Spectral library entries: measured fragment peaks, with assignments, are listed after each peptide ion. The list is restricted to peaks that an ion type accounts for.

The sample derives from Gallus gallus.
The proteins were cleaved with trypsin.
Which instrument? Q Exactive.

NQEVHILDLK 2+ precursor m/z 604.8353
110.072 66 imm H
147.113 80 y1
260.195 100 y2
366.180 10 int(EVH)
372.153 32 b3
375.228 13 y3
479.263 31 int(EVHI)
488.309 21 y4
539.301 10 y9-NH3 2+
608.277 17 b5
721.360 14 b6
738.453 30 y6
837.512 23 y7
949.469 22 b8
966.563 23 y8
Probability: 99%